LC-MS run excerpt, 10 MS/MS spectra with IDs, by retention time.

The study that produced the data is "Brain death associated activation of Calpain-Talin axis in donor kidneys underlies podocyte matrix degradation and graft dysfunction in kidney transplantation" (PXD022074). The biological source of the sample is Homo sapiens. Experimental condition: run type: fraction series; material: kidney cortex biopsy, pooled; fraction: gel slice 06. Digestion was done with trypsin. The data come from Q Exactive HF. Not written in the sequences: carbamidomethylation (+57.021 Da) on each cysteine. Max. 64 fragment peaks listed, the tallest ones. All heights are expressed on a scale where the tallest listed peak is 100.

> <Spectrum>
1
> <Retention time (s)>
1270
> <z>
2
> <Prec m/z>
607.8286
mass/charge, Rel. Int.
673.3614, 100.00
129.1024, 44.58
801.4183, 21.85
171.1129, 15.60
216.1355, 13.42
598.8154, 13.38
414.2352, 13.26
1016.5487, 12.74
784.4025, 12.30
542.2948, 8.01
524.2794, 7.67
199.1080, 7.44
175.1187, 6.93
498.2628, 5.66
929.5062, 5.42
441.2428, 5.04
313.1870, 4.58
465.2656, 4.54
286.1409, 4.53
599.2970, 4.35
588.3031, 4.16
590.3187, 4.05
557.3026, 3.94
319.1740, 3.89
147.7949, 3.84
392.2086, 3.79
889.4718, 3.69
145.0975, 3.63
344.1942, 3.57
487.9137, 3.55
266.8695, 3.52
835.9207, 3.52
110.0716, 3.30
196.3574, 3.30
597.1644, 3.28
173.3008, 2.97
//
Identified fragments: 175.12 = y1; 319.17 = y3; 673.36 = y7; 801.42 = y8; 929.51 = y9; 465.27 = y9++; 1016.55 = y10; 557.30 = y11++; 199.11 = b2; 286.14 = b3; 414.24 = b4; 542.29 = b5; 392.21 = b8++; 784.40 = y8-NH3; 524.28 = b5-H2O; 171.11 = a2; 598.82 = p-H2O++; 216.14 = internal SK; 313.19 = internal PSK; 344.19 = internal SKQ; 441.24 = internal PSKQ
Match: TPSKQPGSIGSR (0.99)
Mass error: +0.9 ppm | Share of listed intensity explained: 74%

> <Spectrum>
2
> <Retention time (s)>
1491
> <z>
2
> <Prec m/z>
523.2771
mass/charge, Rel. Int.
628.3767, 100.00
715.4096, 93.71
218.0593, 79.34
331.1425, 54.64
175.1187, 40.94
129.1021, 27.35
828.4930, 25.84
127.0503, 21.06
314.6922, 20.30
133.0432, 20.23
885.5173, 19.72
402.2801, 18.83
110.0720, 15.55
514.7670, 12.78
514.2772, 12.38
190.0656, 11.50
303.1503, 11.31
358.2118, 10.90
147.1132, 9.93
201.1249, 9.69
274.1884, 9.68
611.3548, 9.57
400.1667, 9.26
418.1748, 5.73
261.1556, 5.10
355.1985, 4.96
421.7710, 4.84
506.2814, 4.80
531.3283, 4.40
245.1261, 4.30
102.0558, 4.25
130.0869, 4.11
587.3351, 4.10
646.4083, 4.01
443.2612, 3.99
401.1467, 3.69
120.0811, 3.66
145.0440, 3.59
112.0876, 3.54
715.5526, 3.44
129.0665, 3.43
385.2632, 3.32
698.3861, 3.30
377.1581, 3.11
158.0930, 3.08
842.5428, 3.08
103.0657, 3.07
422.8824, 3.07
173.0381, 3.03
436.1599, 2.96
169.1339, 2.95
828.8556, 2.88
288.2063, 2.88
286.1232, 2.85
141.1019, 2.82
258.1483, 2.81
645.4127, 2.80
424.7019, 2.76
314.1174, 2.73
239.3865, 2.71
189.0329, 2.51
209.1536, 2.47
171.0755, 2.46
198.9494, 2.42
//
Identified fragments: 175.12 = y1; 274.19 = y2; 402.28 = y3; 531.33 = y4; 628.38 = y5; 314.69 = y5++; 715.41 = y6; 358.21 = y6++; 828.49 = y7; 885.52 = y8; 443.26 = y8++; 218.06 = b2; 331.14 = b3; 418.17 = b4; 158.09 = y1-NH3; 611.35 = y5-NH3; 698.39 = y6-NH3; 400.17 = b4-H2O; 133.04 = a1; 190.07 = a2; 303.15 = a3; 514.77 = p-NH3++; 201.12 = internal LS; 355.20 = internal PEK; 102.06 = immonium E; 112.09 = immonium R-NH3
Match: CGLSPEKVR (0.99)
Mass error: +1.0 ppm | Share of listed intensity explained: 75%

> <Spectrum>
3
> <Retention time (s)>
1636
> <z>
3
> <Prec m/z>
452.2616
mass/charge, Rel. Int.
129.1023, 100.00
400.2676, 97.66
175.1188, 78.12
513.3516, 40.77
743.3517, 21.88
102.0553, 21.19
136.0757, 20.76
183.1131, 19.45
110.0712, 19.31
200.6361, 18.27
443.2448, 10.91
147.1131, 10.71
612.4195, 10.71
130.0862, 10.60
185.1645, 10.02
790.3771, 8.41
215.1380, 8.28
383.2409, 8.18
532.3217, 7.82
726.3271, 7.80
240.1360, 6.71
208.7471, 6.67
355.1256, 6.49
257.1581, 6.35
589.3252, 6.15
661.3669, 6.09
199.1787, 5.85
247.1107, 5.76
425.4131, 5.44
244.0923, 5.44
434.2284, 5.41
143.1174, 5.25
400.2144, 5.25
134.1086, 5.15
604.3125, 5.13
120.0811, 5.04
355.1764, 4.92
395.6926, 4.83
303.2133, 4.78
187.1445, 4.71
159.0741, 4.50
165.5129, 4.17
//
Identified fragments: 175.12 = y1; 303.21 = y2; 400.27 = y3; 200.64 = y3++; 513.35 = y4; 612.42 = y5; 743.35 = b6; 383.24 = y3-NH3; 726.33 = b6-NH3; 244.09 = internal EN; 102.06 = immonium E
Match: KLEENEVIPKR (0.99)
Mass error: +1.0 ppm | Share of listed intensity explained: 48%

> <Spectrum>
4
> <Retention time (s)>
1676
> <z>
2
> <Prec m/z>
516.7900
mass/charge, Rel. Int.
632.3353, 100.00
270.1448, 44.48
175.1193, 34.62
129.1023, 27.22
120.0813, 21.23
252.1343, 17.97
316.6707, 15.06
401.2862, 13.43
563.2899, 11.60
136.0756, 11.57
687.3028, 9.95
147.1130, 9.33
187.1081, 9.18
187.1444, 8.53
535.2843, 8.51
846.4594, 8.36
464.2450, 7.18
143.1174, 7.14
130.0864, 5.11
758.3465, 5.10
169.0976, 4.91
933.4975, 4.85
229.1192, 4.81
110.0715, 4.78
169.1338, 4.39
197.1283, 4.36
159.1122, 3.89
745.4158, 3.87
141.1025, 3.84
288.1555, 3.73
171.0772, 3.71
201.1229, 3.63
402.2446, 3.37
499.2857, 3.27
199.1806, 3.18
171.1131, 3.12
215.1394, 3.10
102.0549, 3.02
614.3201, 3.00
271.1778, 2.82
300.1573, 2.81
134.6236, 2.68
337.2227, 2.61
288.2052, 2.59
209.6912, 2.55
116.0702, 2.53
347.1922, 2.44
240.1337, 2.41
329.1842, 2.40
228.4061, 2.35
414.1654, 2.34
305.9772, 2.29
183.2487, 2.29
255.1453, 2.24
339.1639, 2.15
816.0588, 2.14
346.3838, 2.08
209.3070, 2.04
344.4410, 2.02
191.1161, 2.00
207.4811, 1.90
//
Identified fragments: 175.12 = y1; 464.25 = y4; 535.28 = y5; 632.34 = y6; 316.67 = y6++; 745.42 = y7; 846.46 = y8; 933.50 = y9; 187.11 = b2; 288.16 = b3; 614.32 = y6-H2O; 169.10 = b2-H2O; 270.14 = b3-H2O; 159.11 = a2; 187.14 = internal TL-CO; 197.13 = internal TL-H2O; 215.14 = internal TL
Match: VSTLPATSTR (0.99)
Mass error: +4.2 ppm | Share of listed intensity explained: 54%

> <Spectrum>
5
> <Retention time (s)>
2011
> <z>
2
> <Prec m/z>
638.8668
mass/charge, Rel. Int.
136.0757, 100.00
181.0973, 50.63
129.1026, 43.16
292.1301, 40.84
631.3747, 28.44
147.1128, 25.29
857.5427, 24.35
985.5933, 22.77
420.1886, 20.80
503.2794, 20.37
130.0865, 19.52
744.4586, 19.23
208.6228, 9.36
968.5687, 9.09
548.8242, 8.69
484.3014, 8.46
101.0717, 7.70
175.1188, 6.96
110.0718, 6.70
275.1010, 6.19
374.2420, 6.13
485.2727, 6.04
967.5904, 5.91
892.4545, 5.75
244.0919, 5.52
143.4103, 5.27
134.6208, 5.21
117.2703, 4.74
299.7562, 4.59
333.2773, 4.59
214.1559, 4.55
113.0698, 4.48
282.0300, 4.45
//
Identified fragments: 147.11 = y1; 374.24 = y3; 503.28 = y4; 631.37 = y5; 744.46 = y6; 857.54 = y7; 985.59 = y8; 292.13 = b2; 420.19 = b3; 129.10 = y1-H2O; 130.09 = y1-NH3; 485.27 = y4-H2O; 967.59 = y8-H2O; 968.57 = y8-NH3; 484.30 = y8-H2O++; 548.82 = y9-NH3++; 275.10 = b2-NH3; 244.09 = internal EN; 101.07 = immonium Q; 136.08 = immonium Y
Match: YQQLIKENLK (0.99)
Mass error: +0.3 ppm | Share of listed intensity explained: 79%

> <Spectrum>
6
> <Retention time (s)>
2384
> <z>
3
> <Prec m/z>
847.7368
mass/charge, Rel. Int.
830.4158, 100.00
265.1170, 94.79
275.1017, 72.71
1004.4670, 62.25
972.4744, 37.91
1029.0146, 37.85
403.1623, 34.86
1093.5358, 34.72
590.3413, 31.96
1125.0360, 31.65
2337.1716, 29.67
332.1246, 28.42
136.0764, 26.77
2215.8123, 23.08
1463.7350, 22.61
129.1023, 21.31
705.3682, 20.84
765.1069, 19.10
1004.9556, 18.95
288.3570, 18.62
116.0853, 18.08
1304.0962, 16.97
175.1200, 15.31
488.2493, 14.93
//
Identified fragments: 175.12 = y1; 590.34 = y4; 705.37 = y5; 1463.74 = y12; 830.42 = y14++; 1004.47 = y17++; 1125.04 = y20++; 972.47 = y17-CH4SO++; 275.10 = b2-H2O; 332.12 = b3-H2O; 403.16 = b4-H2O; 265.12 = a2; 136.08 = immonium Y
Match: EYGALSNM[Oxidation]PVAKEESVDDKWTR (0.90)
Mass error: +1.3 ppm | Share of listed intensity explained: 70%

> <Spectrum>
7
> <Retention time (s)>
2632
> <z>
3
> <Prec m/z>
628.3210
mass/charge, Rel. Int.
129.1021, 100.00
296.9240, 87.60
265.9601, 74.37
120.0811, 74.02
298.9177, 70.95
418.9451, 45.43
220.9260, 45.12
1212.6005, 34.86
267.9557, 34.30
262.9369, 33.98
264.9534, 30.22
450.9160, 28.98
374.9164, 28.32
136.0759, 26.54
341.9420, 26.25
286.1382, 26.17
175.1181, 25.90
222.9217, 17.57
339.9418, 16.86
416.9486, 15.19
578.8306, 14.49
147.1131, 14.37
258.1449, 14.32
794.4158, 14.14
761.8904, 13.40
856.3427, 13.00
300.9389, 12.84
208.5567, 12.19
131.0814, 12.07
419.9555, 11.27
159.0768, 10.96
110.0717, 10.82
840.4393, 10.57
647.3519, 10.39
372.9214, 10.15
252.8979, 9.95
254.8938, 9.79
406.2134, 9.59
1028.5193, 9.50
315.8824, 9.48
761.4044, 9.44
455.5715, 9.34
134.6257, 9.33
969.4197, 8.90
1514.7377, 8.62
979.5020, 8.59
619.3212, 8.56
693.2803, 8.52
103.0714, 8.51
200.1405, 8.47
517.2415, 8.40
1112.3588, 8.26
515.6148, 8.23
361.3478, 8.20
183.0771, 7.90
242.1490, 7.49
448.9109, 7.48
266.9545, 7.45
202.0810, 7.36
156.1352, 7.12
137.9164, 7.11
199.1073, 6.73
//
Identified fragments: 147.11 = y1; 406.21 = y3; 647.35 = y5; 794.42 = y6; 1028.52 = y8; 1212.60 = y10; 159.08 = b2; 129.10 = y1-H2O; 258.14 = y2-NH3; 517.24 = y4-NH3; 761.40 = y13-H2O++; 761.89 = y13-NH3++; 131.08 = a2; 120.08 = immonium F
Match: ASNAQAKPSSFFLQMQK (0.90)
Mass error: +0.2 ppm | Share of listed intensity explained: 27%

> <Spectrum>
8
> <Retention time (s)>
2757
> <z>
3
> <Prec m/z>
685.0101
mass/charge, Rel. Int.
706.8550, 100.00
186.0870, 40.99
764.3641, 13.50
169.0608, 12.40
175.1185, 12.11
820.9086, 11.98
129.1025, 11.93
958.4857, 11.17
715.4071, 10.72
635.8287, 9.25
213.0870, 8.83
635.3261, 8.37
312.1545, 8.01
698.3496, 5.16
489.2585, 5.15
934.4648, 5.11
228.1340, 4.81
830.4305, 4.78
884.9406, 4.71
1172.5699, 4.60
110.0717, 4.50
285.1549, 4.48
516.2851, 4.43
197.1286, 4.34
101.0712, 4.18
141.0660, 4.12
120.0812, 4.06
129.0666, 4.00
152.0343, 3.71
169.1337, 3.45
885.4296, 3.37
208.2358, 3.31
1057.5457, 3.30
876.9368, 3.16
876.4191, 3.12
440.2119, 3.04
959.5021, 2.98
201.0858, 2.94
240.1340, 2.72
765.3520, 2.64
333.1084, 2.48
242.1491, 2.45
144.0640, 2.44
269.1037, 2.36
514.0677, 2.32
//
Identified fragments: 175.12 = y1; 489.26 = y3; 706.86 = y11++; 764.36 = y12++; 820.91 = y13++; 884.94 = y14++; 934.46 = y15++; 186.09 = b2; 285.15 = b3; 698.35 = y11-NH3++; 876.42 = y14-NH3++; 169.06 = b2-NH3; 213.09 = internal DP; 228.13 = internal QV; 242.15 = internal QL; 101.07 = immonium Q
Match: GQVQLDPQALQDRDWQR (0.90)
Mass error: -2.5 ppm | Share of listed intensity explained: 63%

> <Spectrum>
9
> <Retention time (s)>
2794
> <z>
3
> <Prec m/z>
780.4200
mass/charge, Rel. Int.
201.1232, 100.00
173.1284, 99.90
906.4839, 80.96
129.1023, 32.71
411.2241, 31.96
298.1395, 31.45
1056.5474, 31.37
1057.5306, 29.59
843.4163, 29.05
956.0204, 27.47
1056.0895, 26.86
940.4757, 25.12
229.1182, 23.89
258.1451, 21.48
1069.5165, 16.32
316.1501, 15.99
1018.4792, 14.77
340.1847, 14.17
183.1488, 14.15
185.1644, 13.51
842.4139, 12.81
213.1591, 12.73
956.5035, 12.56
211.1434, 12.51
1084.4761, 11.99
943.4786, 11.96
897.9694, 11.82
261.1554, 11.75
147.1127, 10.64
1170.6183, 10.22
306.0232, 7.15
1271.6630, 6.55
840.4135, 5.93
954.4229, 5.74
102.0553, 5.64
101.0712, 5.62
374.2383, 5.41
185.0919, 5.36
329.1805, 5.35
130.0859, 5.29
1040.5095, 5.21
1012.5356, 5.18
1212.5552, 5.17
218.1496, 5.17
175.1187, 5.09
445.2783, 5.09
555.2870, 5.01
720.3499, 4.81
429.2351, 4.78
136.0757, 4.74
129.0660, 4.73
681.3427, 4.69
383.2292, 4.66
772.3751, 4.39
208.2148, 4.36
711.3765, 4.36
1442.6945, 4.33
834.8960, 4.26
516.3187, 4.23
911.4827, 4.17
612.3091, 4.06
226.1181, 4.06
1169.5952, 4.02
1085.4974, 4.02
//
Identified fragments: 147.11 = y1; 261.16 = y2; 374.24 = y3; 445.28 = y4; 516.32 = y5; 906.48 = y16++; 956.02 = y17++; 1056.09 = y19++; 229.12 = b2; 316.15 = b3; 429.24 = b4; 129.10 = y1-H2O; 130.09 = y1-NH3; 897.97 = y16-NH3++; 298.14 = b3-H2O; 411.22 = b4-H2O; 711.38 = b13-NH3++; 201.12 = a2; 185.16 = internal LV-CO; 213.16 = internal LV; 258.15 = internal EK; 329.18 = internal AEK; 612.31 = internal PTRQE; 101.07 = immonium Q; 102.06 = immonium E
Match: DISLVPTRQEVEAEKQAALNK (0.90)
Mass error: -4.7 ppm | Share of listed intensity explained: 52%

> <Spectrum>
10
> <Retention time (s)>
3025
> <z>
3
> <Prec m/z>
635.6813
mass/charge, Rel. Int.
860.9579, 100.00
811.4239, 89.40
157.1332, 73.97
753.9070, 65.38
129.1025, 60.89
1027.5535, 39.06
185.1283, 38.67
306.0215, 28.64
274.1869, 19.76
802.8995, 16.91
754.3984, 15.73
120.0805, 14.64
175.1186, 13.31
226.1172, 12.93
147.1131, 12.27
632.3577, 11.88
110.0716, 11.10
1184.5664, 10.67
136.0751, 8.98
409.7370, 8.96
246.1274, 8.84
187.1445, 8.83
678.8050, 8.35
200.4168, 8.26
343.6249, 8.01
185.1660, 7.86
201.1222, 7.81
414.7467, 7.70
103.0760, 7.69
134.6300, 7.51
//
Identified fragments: 175.12 = y1; 753.91 = y12++; 811.42 = y13++; 860.96 = y14++; 185.13 = b2; 157.13 = a2; 110.07 = immonium H
Match: ALVDNEQLRHELAQLR (0.90)
Mass error: -0.4 ppm | Share of listed intensity explained: 53%